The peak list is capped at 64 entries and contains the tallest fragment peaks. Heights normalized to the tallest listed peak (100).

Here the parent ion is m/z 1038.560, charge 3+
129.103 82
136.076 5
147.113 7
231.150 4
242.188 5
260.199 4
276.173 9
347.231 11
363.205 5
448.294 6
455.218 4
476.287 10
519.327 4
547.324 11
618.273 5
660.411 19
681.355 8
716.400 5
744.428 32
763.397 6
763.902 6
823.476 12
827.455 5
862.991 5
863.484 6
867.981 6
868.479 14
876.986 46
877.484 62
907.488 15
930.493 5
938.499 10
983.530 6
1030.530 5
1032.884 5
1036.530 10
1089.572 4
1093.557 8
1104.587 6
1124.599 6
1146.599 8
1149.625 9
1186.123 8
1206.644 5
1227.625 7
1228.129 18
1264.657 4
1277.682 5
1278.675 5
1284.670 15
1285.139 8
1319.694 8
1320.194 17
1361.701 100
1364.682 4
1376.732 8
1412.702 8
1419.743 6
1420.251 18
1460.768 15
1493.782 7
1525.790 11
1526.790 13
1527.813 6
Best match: KFSIALYDVSSSNLKVPDIEYPNSVSIK
Certainty: 0.99
Modifications: none
Elemental formula: C142H225N33O45
Calculated mass: 3112.6332 Da
Share of listed intensity explained: 83%
Backbone bonds with an ion: 20 of 27
Taxon: Methanococcus maripaludis
Order taken from the database: K1-F2, V9-S10, S11-N13, P22-V25
Peak identities:
129.103	y1-H2O
136.076	immonium Y
147.113	y1
242.188	y2-H2O
260.199	y2
276.173	b2
347.231	y3
363.205	b3
448.294	a4
455.218	internal PDIE
476.287	b4
547.324	b5
660.411	b6
681.355	y12^2
744.428	y7
763.397	b14^2
763.902	b14^2 iso1
823.476	b7
827.455	b15^2
867.981	b16-H2O^2
868.479	b16-NH3^2
876.986	b16^2
877.484	b16^2 iso1
907.488	y8
938.499	b8
1030.530	y19-NH3^2
1032.884	parent-NH3^3
1036.530	y9
1124.599	b10
1149.625	y10
1227.625	y22^2
1228.129	y22^2 iso1
1264.657	y11
1319.694	y24^2
1320.194	y24^2 iso1
1361.701	y12
1412.702	b13
1419.743	y26^2
1420.251	y26^2 iso1
1460.768	y13
1525.790	b14
1526.790	b14 iso1

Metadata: The study covers Nitratidesulfovibrio vulgaris str. Hildenborough and Methanococcus maripaludis S2. Experimental condition: treatment: monoculture; material: whole cells; medium: CCMA medium, anaerobic, 37 °C; time: stationary phase. The digest was prepared with trypsin. How were the spectra acquired? On Orbitrap Exploris 480, using HCD.